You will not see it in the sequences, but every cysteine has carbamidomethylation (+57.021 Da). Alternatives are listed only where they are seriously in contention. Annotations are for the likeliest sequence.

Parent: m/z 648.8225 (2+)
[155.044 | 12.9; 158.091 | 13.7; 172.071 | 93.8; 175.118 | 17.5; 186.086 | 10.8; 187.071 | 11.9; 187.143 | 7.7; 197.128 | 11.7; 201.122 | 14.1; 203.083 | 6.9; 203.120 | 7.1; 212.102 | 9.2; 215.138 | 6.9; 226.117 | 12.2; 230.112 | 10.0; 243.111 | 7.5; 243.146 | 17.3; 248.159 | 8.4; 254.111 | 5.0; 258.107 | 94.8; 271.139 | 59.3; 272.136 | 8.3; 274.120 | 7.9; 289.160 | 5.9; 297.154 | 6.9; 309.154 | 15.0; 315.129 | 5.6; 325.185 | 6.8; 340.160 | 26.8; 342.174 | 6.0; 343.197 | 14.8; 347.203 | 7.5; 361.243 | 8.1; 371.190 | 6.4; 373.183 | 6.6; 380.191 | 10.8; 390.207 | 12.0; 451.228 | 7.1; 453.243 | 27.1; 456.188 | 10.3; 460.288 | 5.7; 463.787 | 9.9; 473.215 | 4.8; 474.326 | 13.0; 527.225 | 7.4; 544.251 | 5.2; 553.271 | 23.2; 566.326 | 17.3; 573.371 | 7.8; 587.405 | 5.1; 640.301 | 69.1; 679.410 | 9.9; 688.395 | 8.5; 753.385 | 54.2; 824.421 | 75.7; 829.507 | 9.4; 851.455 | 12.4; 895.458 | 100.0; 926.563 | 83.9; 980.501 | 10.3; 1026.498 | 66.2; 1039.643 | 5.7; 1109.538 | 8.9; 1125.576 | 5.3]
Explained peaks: y1+ +R = 175.118 | y2+ +N = 289.160 | y3+ +T = 390.207 | y4+ +Y = 553.271 | y5+ +S = 640.301 | y6+ +L = 753.385 | y7+ +A = 824.421 | y8+ +A = 895.458 | y9+ +M = 1026.498 | y10+ +V = 1125.576 | b2+ +GN = 172.071 | b3+ +V = 271.139 | b5+ +MA = 473.215 | b6+ +A = 544.251 | y1-NH3+ = 158.091 | y2-NH3+ = 272.136 | y3-NH3+ = 373.183 | b2-NH3+ = 155.044 | b3-NH3+ = 254.111 | b5-NH3+ = 456.188 | b6-NH3+ = 527.225 | a3+ = 243.146 | int. LS = 201.122 | int. MA = 203.083 | int. MAA = 274.120 | int. AALS = 343.197
Ranking:
1. GNVMAALSYTNR (99%)
Monoisotopic mass: 1295.6292 Da
Precursor mass error: +0.9 ppm
Explained intensity: 57%
Cleavages seen: 10 of 11
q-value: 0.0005
Measured neutral mass: 1295.630 Da
Residues the ladder does not order: G1-N2

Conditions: Peptides were generated by digestion with trypsin. Fragmentation: HCD; instrument: Q Exactive.